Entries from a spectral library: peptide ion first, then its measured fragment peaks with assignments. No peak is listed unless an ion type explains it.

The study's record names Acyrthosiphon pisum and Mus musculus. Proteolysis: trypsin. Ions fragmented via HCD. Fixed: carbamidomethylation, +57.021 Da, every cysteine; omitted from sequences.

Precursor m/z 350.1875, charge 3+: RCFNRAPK
112.087,"10" = imm R-NH3
120.081,"32" = imm F
129.102,"20" = y1-H2O
130.086,"7" = y1-NH3
147.113,"7" = y1
244.165,"7" = y2
317.139,"15" = b2
359.166,"19" = b5-NH3²⁺
367.679,"100" = b5²⁺
403.198,"17" = b6²⁺
436.212,"5" = a3
464.207,"5" = b3
578.248,"10" = b4
Estimated confidence: near certain, 99%

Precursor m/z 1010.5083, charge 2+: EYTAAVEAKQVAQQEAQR
136.076,"7" = imm Y
173.092,"7" = internal TA
175.119,"18" = y1
200.139,"6" = internal AK
244.129,"12" = internal TAA
265.118,"26" = a2
275.103,"9" = b2-H2O
293.113,"16" = b2
300.155,"7" = internal AVE
371.192,"6" = internal AAVE
374.215,"13" = y3
376.150,"25" = b3-H2O
394.161,"13" = b3
447.188,"31" = b4-H2O
465.198,"10" = b4
503.257,"7" = y4
508.240,"9" = a5
518.225,"20" = b5-H2O
536.235,"23" = b5
617.293,"8" = b6-H2O
631.316,"12" = y5
635.303,"8" = b6
759.374,"18" = y6
830.411,"61" = y7
864.455,"7" = y16²⁺
929.480,"52" = y8
1001.503,"6" = precursor-H2O²⁺
1039.527,"6" = y9-H2O
1040.513,"16" = y9-NH3
1057.539,"82" = y9
1091.536,"7" = b10
1185.634,"60" = y10
1256.672,"73" = y11
1367.705,"7" = y12-H2O
1368.692,"9" = y12-NH3
1385.714,"100" = y12
1484.782,"49" = y13
1555.819,"34" = y14
1626.855,"16" = y15
1727.905,"8" = y16
Estimated confidence: near certain, 99%

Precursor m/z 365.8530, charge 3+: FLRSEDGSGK
120.081,"100" = imm F
129.102,"18" = y1-H2O
130.086,"12" = y1-NH3
147.113,"7" = y1
186.124,"4" = y2-H2O
204.134,"8" = y2
233.165,"5" = a2
291.166,"3" = y3
348.188,"6" = y4
418.199,"6" = y8²⁺
463.214,"2" = y5
465.736,"4" = y9-H2O²⁺
474.741,"15" = y9²⁺
486.266,"3" = internal LRSE
488.210,"4" = internal RSED
504.290,"7" = b4
Estimated confidence: near certain, 99%